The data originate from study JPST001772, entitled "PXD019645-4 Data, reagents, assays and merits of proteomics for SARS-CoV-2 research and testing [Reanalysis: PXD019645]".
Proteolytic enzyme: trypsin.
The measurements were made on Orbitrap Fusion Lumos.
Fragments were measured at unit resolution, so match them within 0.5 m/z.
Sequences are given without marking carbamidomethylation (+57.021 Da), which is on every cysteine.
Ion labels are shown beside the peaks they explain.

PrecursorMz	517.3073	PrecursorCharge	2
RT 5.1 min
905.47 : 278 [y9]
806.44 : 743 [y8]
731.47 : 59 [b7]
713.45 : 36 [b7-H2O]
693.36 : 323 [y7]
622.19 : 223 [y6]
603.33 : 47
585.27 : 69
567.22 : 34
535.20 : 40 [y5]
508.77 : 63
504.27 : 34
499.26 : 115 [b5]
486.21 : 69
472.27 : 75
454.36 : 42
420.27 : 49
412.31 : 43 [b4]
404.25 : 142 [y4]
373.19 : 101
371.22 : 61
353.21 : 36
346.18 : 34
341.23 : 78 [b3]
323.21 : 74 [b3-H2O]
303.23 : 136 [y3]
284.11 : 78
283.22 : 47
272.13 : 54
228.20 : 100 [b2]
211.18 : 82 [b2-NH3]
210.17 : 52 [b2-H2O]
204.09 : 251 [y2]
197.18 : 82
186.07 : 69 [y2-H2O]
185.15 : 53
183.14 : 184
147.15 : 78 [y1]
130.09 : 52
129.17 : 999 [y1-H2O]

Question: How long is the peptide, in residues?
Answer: 10 residues.

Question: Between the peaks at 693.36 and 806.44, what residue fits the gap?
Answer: The observed gap, 113.08, agrees with the residue mass of leucine or isoleucine (L/I), 113.08.

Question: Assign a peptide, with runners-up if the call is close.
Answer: KVIASMTVGK (prob. 0.98)

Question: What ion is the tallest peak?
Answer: What appears at m/z 129.17 is y1-H2O, namely the last residue (K), charge 1+ after loss of water.